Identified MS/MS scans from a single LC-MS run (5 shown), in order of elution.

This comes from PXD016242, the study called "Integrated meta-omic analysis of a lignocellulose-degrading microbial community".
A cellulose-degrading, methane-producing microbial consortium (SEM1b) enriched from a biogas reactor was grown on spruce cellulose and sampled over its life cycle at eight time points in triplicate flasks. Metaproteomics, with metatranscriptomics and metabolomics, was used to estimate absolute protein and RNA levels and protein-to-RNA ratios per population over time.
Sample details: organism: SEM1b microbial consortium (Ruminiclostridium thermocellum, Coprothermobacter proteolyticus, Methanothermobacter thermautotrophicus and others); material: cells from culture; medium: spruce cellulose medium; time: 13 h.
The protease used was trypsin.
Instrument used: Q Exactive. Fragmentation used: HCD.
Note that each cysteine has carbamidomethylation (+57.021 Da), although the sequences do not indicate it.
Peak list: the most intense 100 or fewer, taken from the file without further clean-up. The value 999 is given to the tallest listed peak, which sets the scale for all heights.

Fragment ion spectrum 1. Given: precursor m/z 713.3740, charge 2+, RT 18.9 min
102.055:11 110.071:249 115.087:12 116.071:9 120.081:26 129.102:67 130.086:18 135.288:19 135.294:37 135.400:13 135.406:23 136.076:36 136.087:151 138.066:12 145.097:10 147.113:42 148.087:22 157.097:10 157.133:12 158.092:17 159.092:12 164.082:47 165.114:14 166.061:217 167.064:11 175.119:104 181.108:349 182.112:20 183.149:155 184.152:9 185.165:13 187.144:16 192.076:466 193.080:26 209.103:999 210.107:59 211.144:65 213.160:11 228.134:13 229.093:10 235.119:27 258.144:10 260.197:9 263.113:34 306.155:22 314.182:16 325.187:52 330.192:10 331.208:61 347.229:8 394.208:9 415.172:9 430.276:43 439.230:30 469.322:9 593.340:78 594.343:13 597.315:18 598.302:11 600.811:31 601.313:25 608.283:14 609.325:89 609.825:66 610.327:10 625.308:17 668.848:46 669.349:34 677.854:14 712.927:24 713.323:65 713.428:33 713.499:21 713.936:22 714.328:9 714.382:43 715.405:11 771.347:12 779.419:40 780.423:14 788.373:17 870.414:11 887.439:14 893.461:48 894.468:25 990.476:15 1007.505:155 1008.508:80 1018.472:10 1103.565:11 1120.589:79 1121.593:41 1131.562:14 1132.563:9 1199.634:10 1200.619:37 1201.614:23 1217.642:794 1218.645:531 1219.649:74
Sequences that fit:
- AHPLNNWYVGVR	near certain
Precursor error: +1.5 ppm | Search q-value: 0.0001
Annotation:
imm H: 110.071
internal-VG-CO: 129.102
imm Y: 136.076
internal-VG: 157.097
y1-NH3: 158.092
imm W: 159.092
y1: 175.119
a2: 181.108
a2+i: 182.112
internal-PL-CO: 183.149
internal-PL-CO+i: 184.152
b2: 209.103
b2+i: 210.107
internal-PL: 211.144
internal-LN: 228.134
internal-NN: 229.093
internal-HP: 235.119
b3: 306.155
y3-NH3: 314.182
internal-PLN: 325.187
y3: 331.208
internal-NNW: 415.172
y4: 430.276
internal-PLNN: 439.230
y5: 593.340
y5+i: 594.343
y10-NH3(2+): 600.811
y10-NH3(2+)+i: 601.313
y10(2+): 609.325
y10(2+)+i: 609.825
y10(2+)+2i: 610.327
internal-PLNNW: 625.308
y11(2+): 677.854
y6: 779.419
y6+i: 780.423
internal-PLNNWY: 788.373
y7: 893.461
y7+i: 894.468
y8-NH3: 990.476
y8: 1007.505
y8+i: 1008.508
y9-NH3: 1103.565
y9: 1120.589
y9+i: 1121.593
y10-NH3: 1200.619
y10-NH3+i: 1201.614
y10: 1217.642
y10+i: 1218.645
y10+2i: 1219.649

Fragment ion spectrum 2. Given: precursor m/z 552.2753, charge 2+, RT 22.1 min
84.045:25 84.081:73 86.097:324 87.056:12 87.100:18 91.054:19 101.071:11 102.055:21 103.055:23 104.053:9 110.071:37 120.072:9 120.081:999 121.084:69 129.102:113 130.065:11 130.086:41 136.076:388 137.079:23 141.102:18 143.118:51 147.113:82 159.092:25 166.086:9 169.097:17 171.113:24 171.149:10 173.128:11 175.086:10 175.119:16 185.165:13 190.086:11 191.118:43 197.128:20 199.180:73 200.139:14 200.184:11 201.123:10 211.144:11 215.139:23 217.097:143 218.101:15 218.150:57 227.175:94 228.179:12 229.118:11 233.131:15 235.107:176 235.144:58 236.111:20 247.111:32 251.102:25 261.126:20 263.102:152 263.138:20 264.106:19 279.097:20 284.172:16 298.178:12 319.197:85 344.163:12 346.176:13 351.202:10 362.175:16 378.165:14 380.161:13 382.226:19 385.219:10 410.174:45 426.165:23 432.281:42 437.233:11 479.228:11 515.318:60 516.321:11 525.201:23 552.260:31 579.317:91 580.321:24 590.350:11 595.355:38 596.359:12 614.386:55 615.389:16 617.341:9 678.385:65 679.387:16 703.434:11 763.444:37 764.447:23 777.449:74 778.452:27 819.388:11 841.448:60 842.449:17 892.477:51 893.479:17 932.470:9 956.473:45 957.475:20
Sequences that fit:
- FDYVM[+15.9949]ITAK	near certain
Precursor error: -0.8 ppm | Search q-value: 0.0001
Annotation:
imm K-NH3: 84.081
imm L/I: 86.097
imm L/I+i: 87.100
imm M: 104.053
imm F: 120.081
imm F+i: 121.084
y1-H2O: 129.102
y1-NH3: 130.086
imm Y: 136.076
imm Y+i: 137.079
y1: 147.113
internal-IT-H2O: 197.128
y2-H2O: 200.139
y2-NH3: 201.123
internal-IT: 215.139
y2: 218.150
internal-M[+15.9949]I-CO: 233.131
a2: 235.107
internal-YV-CO: 235.144
a2+i: 236.111
internal-VM[+15.9949]: 247.111
internal-DY-CO: 251.102
internal-M[+15.9949]I: 261.126
b2: 263.102
internal-YV: 263.138
b2+i: 264.106
internal-DY: 279.097
y3: 319.197
internal-M[+15.9949]IT-H2O: 344.163
internal-M[+15.9949]IT: 362.175
internal-DYV: 378.165
internal-YVM[+15.9949]: 410.174
b3: 426.165
y4: 432.281
y5-CH4SO: 515.318
y5-CH4SO+i: 516.321
internal-DYVM[+15.9949]: 525.201
y5: 579.317
y5+i: 580.321
y6-CH4SO: 614.386
y6-CH4SO+i: 615.389
y6: 678.385
y6+i: 679.387
y7-CH4SO: 777.449
y7-CH4SO+i: 778.452
y7: 841.448
y7+i: 842.449
y8-CH4SO: 892.477
y8-CH4SO+i: 893.479
y8: 956.473
y8+i: 957.475

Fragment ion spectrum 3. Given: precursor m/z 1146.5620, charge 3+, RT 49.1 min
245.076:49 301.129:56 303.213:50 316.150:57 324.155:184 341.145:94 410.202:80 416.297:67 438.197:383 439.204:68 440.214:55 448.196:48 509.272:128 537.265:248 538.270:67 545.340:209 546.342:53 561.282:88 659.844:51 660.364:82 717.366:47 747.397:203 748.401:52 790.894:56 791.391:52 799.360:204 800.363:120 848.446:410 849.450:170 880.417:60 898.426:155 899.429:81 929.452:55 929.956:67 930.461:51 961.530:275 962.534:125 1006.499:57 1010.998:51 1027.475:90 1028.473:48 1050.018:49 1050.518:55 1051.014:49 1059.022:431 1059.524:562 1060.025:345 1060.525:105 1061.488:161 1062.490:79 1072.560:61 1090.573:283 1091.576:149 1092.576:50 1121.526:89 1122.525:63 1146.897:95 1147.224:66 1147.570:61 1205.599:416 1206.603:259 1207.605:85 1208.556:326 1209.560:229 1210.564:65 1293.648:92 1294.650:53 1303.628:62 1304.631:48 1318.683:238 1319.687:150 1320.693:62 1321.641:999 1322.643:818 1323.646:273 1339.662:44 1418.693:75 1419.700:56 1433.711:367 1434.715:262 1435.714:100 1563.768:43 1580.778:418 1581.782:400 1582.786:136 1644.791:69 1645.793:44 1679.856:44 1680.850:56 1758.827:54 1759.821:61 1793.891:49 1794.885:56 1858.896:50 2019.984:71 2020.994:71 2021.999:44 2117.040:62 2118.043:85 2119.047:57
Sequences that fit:
- SIDSTTGVHYFLPPENVFDLDELTSDEIKR	near certain
Precursor error: -1.0 ppm | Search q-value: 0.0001
Annotation:
internal-DE: 245.076
internal-HY: 301.129
y2: 303.213
b3: 316.150
internal-PPE: 324.155
internal-PEN: 341.145
y3: 416.297
internal-PPEN: 438.197
internal-PPEN+i: 439.204
internal-PENV: 440.214
internal-HYF: 448.196
internal-PPENV: 537.265
internal-PPENV+i: 538.270
y4: 545.340
y4+i: 546.342
internal-HYFL: 561.282
y11(2+): 659.844
y5: 660.364
y12(2+): 717.366
y6: 747.397
y6+i: 748.401
y13(2+): 790.894
y13(2+)+i: 791.391
y7: 848.446
y7+i: 849.450
b9-H2O: 880.417
b9: 898.426
b9+i: 899.429
b17(2+): 929.452
b17(2+)+i: 929.956
b17(2+)+2i: 930.461
y8: 961.530
y8+i: 962.534
y18-H2O(2+): 1050.018
y18-H2O(2+)+i: 1050.518
y18-H2O(2+)+2i: 1051.014
y18(2+): 1059.022
y18(2+)+i: 1059.524
y18(2+)+2i: 1060.025
y18(2+)+3i: 1060.525
b10: 1061.488
b10+i: 1062.490
y9-H2O: 1072.560
y9: 1090.573
y9+i: 1091.576
y9+2i: 1092.576
y10: 1205.599
y10+i: 1206.603
y10+2i: 1207.605
b11: 1208.556
b11+i: 1209.560
b11+2i: 1210.564
a12: 1293.648
a12+i: 1294.650
b12-H2O: 1303.628
b12-H2O+i: 1304.631
y11: 1318.683
y11+i: 1319.687
y11+2i: 1320.693
b12: 1321.641
b12+i: 1322.643
b12+2i: 1323.646
b13: 1418.693
b13+i: 1419.700
y12: 1433.711
y12+i: 1434.715
y12+2i: 1435.714
y13: 1580.778
y13+i: 1581.782
y13+2i: 1582.786
b15: 1644.791
b15+i: 1645.793
y14: 1679.856
y14+i: 1680.850
b16: 1758.827
b16+i: 1759.821
y15: 1793.891
y15+i: 1794.885
y17: 2019.984
y17+i: 2020.994
y17+2i: 2021.999
y18: 2117.040
y18+i: 2118.043
y18+2i: 2119.047

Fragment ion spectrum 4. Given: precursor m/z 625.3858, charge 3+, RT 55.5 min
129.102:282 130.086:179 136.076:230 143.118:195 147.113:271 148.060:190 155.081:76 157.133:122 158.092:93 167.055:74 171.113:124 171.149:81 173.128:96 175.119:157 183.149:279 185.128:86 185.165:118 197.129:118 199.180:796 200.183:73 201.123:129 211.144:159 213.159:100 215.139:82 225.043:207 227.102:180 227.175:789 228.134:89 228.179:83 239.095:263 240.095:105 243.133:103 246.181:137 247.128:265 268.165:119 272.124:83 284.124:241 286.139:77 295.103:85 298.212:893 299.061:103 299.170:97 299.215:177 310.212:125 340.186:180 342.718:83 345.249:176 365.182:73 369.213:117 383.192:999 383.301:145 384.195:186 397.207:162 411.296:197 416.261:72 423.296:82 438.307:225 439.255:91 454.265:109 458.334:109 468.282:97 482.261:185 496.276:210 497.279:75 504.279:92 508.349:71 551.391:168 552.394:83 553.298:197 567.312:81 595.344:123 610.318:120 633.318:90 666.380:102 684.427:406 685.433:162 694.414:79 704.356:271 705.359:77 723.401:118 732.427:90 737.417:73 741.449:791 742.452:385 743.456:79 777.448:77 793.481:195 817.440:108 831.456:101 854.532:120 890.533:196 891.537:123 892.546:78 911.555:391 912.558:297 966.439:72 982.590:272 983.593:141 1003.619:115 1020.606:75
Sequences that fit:
- IIAIPLGDVAGIGPEIVVK	near certain
Precursor error: +3.6 ppm | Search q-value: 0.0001
Annotation:
y1-H2O: 129.102
y1-NH3: 130.086
y1: 147.113
y3(2+): 173.128
a2: 199.180
a2+i: 200.183
b2: 227.175
internal-VAG: 228.134
b2+i: 228.179
y2: 246.181
internal-PLG: 268.165
internal-GDV: 272.124
internal-GPE: 284.124
internal-LGD: 286.139
b3: 298.212
internal-AGIG: 299.170
b3+i: 299.215
internal-PEI: 340.186
y6(2+): 342.718
y3: 345.249
internal-PLGD: 383.192
a4: 383.301
internal-PLGD+i: 384.195
internal-IGPE: 397.207
b4: 411.296
internal-PEIV: 439.255
y4: 458.334
internal-PLGDV: 482.261
b5: 508.349
internal-PLGDVA: 553.298
y6: 684.427
y6+i: 685.433
y15(2+): 732.427
y7: 741.449
y7+i: 742.452
y7+2i: 743.456
b8: 793.481
y8: 854.532
y9: 911.555
y9+i: 912.558
y10: 982.590
y10+i: 983.593
b11: 1020.606

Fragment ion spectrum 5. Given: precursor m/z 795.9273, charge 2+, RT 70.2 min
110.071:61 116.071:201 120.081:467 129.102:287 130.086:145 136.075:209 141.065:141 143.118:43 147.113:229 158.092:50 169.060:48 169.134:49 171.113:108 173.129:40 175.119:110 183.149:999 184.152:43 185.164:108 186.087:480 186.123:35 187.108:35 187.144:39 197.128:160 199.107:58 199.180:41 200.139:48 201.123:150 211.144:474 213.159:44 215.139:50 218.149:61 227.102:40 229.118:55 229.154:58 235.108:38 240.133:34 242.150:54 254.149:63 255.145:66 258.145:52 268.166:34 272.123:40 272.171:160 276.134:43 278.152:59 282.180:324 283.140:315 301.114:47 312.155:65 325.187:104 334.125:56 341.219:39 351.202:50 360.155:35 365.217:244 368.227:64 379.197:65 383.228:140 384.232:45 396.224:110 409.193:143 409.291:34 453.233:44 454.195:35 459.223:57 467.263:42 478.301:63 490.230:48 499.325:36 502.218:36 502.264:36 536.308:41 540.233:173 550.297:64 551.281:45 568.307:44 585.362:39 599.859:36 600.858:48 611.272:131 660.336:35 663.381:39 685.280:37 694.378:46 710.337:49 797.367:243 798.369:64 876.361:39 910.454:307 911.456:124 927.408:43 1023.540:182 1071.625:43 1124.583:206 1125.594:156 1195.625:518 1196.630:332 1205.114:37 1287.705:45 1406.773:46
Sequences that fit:
- ANPIATILSVAMMMK	near certain
Precursor error: +3.6 ppm | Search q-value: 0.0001
Annotation:
y1-H2O: 129.102
y1-NH3: 130.086
y1: 147.113
a2: 158.092
b2-NH3: 169.060
b2: 186.087
internal-SVA-H2O: 240.133
a3: 255.145
internal-SVA: 258.145
y2: 278.152
internal-PIA: 282.180
b3: 283.140
internal-NPI: 325.187
internal-AMM: 334.125
a4: 368.227
b4-NH3: 379.197
internal-PIAT: 383.228
internal-PIAT+i: 384.232
b4: 396.224
y3: 409.193
b5: 467.263
y4: 540.233
b6-H2O: 550.297
b6-NH3: 551.281
b6: 568.307
y5: 611.272
b7-H2O: 663.381
y13-H2O(2+): 694.378
y6: 710.337
y8: 910.454
y8+i: 911.456
y9: 1023.540
y10: 1124.583
y10+i: 1125.594
y11: 1195.625
y11+i: 1196.630